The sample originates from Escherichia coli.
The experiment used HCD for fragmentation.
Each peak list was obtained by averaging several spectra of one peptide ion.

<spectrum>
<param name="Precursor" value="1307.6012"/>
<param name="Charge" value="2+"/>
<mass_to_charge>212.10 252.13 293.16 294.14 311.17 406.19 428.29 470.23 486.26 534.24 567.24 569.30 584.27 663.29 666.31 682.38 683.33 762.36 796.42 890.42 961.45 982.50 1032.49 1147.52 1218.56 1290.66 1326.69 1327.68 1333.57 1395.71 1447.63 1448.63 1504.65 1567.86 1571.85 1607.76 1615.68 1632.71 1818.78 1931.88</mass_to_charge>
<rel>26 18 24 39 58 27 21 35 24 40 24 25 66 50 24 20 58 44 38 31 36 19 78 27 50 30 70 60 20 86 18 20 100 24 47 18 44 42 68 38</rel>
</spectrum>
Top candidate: NPVSGEVLWQGNDADAAQVEQAC[Carbamidomethyl]R (99%)
Mods: carbamidomethylation on C23
Elemental formula: C108H168N34O40S
Calculated monoisotopic mass: 2613.1878 Da
Bond coverage: 18 of 23
Source protein: N-succinylglutamate 5-semialdehyde dehydrogenase (astD, P76217)
Position in protein: 21-44
Order taken from the database: N1-P2, S4-E6, A22-R24
Assigned peaks: y14+ = 1504.65 | y9+ = 1032.49 | y16+ = 1818.78 | b6+ = 584.27 | b3+ = 311.17 | b7+ = 683.33 | y5+ = 663.29 | y11+ = 1218.56 | y6+ = 762.36 | y15-NH3+ = 1615.68 | y15+ = 1632.71 | y4+ = 534.24 | b3-NH3+ = 294.14 | b8+ = 796.42 | y17+ = 1931.88 | y8+ = 961.45 | int. PVSGE = 470.23 | y7+ = 890.42 | y3+ = 406.19 | y10+ = 1147.52 | b2+ = 212.10 | int. PVSGEV = 569.30 | b7-NH3+ = 666.31 | b6-NH3+ = 567.24 | b3-H2O+ = 293.16 | y12+ = 1333.57 | y13+ isotope = 1448.63 | b9+ = 982.50 | y13+ = 1447.63